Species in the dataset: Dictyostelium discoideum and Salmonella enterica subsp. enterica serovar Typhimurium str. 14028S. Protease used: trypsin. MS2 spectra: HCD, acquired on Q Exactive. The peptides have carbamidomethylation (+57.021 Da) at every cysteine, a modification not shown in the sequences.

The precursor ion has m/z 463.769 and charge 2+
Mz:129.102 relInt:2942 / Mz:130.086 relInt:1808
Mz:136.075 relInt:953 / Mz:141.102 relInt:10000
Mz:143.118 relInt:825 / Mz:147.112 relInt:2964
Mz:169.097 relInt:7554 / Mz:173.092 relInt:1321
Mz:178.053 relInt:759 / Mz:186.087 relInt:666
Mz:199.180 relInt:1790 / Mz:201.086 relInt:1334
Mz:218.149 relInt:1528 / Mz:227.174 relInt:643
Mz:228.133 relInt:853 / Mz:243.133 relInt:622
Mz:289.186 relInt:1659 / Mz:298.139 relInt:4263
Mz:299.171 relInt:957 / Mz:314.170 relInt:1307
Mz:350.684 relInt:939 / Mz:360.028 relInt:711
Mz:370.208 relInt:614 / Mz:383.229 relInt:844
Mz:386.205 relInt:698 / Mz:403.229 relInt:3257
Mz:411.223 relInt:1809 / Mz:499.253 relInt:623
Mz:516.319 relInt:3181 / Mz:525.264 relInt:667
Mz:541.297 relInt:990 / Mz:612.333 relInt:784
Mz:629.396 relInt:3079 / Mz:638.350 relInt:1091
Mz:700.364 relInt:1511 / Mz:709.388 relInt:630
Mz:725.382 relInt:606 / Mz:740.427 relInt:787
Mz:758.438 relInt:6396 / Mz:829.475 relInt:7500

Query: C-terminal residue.
Lysine, K.

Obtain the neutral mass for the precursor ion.
Result 925.523 Da; calc: (m/z − 1.00728) × 2.

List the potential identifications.
PAEIINAAK
Confidence: 99%

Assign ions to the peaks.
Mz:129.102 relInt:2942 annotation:y1-H2O / Mz:130.086 relInt:1808 annotation:y1-NH3
Mz:136.075 relInt:953 annotation:? / Mz:141.102 relInt:10000 annotation:a2
Mz:143.118 relInt:825 annotation:? / Mz:147.112 relInt:2964 annotation:y1
Mz:169.097 relInt:7554 annotation:b2 / Mz:173.092 relInt:1321 annotation:int AE-CO
Mz:178.053 relInt:759 annotation:? / Mz:186.087 relInt:666 annotation:int NA
Mz:199.180 relInt:1790 annotation:int II-CO / Mz:201.086 relInt:1334 annotation:int AE
Mz:218.149 relInt:1528 annotation:y2 / Mz:227.174 relInt:643 annotation:int II
Mz:228.133 relInt:853 annotation:int IN / Mz:243.133 relInt:622 annotation:int EI
Mz:289.186 relInt:1659 annotation:y3 / Mz:298.139 relInt:4263 annotation:b3
Mz:299.171 relInt:957 annotation:int INA / Mz:314.170 relInt:1307 annotation:int AEI
Mz:350.684 relInt:939 annotation:? / Mz:360.028 relInt:711 annotation:?
Mz:370.208 relInt:614 annotation:int INAA / Mz:383.229 relInt:844 annotation:a4
Mz:386.205 relInt:698 annotation:y4-NH3 / Mz:403.229 relInt:3257 annotation:y4
Mz:411.223 relInt:1809 annotation:b4 / Mz:499.253 relInt:623 annotation:?
Mz:516.319 relInt:3181 annotation:? / Mz:525.264 relInt:667 annotation:?
Mz:541.297 relInt:990 annotation:? / Mz:612.333 relInt:784 annotation:?
Mz:629.396 relInt:3079 annotation:y6 / Mz:638.350 relInt:1091 annotation:b6
Mz:700.364 relInt:1511 annotation:? / Mz:709.388 relInt:630 annotation:b7
Mz:725.382 relInt:606 annotation:? / Mz:740.427 relInt:787 annotation:y7-H2O
Mz:758.438 relInt:6396 annotation:y7 / Mz:829.475 relInt:7500 annotation:y8

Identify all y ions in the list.
y1, y2, y3, y4, y6, y7 and y8.